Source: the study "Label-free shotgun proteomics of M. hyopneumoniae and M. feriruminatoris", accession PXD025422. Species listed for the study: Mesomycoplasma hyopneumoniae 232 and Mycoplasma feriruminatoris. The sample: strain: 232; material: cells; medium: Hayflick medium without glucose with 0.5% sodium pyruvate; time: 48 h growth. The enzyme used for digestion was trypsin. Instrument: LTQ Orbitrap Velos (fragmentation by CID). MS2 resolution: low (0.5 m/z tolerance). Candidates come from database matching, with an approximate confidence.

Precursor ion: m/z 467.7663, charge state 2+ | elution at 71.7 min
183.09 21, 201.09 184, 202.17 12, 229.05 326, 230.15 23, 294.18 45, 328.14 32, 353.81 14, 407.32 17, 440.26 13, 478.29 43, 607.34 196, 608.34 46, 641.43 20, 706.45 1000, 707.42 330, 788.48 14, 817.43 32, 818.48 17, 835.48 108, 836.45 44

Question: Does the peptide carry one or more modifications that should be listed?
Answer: None to report.

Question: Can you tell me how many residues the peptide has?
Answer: The peptide has 8 residues.

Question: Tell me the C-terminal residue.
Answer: Lysine, written K.

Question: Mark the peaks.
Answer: 294.18 (y2 +FK); 407.32 (y3 +L); 478.29 (y4 +A); 607.34 (y5 +E); 706.45 (y6 +V); 835.48 (y7 +E); 229.05 (b2 +VE); 328.14 (b3 +V); 641.43 (b6 +EAL); 788.48 (b7 +F); 817.43 (y7-H2O); 201.09 (a2); 608.34 (y5 isotope); 707.42 (y6 isotope); 836.45 (y7 isotope)

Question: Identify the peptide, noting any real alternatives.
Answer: VEVEALFK
Conf.: 0.99
Lower-ranked matches: none

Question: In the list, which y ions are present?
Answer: y2, y3, y4, y5, y6 and y7.